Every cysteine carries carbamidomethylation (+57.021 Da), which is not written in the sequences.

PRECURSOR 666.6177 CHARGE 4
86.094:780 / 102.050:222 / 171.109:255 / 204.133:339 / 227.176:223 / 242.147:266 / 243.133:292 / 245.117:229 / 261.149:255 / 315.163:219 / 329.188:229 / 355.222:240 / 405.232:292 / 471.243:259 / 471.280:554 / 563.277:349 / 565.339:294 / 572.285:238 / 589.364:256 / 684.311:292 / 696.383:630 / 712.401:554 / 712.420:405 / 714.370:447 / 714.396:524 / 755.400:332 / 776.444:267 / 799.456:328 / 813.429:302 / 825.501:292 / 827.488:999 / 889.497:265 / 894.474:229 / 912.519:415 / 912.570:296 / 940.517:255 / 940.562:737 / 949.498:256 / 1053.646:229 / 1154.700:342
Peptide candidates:
* RVTNVGSLLLTPQENESLFTFLGK (0.90)
Mods: none | Elemental formula: C120H195N31O37 | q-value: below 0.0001 | Organism: Homo sapiens | Observed mass: 2662.442 Da
Identified fragments: 204.13 (y2+); 565.34 (y5+); 712.40 (y6+); 825.50 (y7+); 912.52 (y8+); 755.40 (y13++); 471.28 (b4+); 714.40 (b7+); 827.49 (b8+); 940.56 (b9+); 1053.65 (b10+); 1154.70 (b11+); 696.38 (b7-H2O+); 405.23 (b8-H2O++); 912.57 (a9+); 227.18 (int. LL); 86.09 (immonium L/I)

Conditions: Organism: Homo sapiens. Sample details: material: induced pluripotent stem cells; strain: 32R1-P32. Proteins were cut into peptides with trypsin. Instrument | TripleTOF 5600.